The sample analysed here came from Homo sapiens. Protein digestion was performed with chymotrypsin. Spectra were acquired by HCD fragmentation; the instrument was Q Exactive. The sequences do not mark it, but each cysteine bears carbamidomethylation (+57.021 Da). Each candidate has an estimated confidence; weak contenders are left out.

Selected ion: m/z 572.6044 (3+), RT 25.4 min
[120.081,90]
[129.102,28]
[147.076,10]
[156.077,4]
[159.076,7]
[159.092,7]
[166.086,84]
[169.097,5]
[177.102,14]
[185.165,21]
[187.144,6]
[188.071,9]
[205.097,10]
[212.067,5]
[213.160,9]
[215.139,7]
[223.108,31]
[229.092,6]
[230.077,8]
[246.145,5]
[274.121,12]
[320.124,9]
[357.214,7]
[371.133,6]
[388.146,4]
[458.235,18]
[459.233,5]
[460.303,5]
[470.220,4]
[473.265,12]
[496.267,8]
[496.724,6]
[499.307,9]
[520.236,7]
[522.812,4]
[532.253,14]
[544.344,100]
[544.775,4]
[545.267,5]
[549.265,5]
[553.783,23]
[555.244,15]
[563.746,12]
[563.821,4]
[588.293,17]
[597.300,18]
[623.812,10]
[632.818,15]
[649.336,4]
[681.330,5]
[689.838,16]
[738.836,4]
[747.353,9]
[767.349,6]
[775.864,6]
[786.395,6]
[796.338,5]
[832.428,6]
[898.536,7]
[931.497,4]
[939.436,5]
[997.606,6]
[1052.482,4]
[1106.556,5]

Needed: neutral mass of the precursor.
Mass (neutral) 1714.791 Da, computed as (m/z − 1.00728) × 3.

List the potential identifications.
VLKHSGPNSADSANDGF (99%)

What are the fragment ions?
imm(F) 120.081
y1 166.086
y2 223.108
b11^2 553.783
a2 185.165
b12^2 597.300
b12-18^2 588.293
b14^2 689.838
b13^2 632.818
b13-18^2 623.812
y2-18 205.097
y3-18 320.124
b15^2 747.353
b2 213.160
internal ND 230.077
b10^2 496.267
internal SA 159.076
b16-17^2 767.349
b16^2 775.864
b11-17^2 545.267
b4-18 460.303
b11 1106.556
b14-17^2 681.330
internal NSAD 388.146
b15-17^2 738.836
b11-18^2 544.775

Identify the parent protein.
Heterogeneous nuclear ribonucleoprotein F (HNRNPF, P52597), residues 96 to 112.

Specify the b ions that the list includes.
b2, b10, b11, b12, b13, b14, b15 and b16.

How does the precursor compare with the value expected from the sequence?
From the calculated m/z, 572.6043, an error of +0.2 ppm follows.